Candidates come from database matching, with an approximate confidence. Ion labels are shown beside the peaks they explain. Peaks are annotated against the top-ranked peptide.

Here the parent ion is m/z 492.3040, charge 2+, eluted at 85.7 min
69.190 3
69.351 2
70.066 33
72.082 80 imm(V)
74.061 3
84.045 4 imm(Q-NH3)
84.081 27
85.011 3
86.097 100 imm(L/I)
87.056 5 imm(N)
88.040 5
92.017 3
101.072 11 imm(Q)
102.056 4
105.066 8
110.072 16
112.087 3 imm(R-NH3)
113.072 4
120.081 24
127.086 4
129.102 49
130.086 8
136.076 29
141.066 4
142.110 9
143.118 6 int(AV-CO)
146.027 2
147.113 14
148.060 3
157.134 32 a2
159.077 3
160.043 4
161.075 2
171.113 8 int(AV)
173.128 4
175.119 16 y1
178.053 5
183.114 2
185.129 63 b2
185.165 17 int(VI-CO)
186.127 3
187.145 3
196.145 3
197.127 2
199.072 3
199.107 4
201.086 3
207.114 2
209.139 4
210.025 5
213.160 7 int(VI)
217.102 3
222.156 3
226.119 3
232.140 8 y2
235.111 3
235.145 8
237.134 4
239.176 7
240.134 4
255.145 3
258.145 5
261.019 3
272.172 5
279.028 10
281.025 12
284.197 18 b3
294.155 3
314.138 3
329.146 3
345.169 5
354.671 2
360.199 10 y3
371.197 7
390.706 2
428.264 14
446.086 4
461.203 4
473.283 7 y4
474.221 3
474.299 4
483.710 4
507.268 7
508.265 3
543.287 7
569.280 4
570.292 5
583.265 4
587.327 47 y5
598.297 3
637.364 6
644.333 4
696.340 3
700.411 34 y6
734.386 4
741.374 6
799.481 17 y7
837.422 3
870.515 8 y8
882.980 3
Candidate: LAVINLQGR
Posterior probability: 0.99
Other candidates: nothing close
Molecular formula: C43H78N14O12 | Monoisotopic mass: 982.5924 Da | Precursor error: +1.1 ppm | Backbone bonds with an ion: 8 of 8 | Measured neutral mass: 982.593 Da | Stretches of unproven order: none

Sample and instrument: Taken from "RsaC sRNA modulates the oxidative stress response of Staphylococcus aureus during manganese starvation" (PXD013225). Source organism: Staphylococcus aureus. The sample: material: cytoplasmic proteins; method: label-free nanoLC-MS/MS. The protease here was trypsin.